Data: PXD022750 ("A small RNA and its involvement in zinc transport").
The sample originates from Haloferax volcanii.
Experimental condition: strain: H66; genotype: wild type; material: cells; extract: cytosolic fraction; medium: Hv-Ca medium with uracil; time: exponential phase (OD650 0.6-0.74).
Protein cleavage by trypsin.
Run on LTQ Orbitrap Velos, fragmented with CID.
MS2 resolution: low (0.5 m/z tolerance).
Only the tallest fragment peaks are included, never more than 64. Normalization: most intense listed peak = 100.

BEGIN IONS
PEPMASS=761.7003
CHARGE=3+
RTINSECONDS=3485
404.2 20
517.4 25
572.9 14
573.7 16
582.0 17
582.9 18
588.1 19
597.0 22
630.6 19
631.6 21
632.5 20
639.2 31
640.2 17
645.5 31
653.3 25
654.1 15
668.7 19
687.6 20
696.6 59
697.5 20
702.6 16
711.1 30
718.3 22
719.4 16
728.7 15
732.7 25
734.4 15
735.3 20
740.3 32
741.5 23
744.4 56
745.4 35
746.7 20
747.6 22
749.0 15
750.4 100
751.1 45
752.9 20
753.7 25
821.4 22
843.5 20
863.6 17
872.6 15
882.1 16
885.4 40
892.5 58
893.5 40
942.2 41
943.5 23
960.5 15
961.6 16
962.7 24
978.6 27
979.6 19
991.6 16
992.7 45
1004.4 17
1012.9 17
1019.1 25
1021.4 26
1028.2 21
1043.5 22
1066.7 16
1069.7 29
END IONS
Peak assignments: 892.5: y8; 1021.4: y9; 991.6: b8; 696.6: y13(2+) or b12(2+); 893.5: y8 M+1
Peptide: ERNEDTFVTAVEPEGSLYAR
ID confidence: 90%
Formula: C98H151N27O36
Mass error: -1.1 ppm
Bond coverage: 3 of 19
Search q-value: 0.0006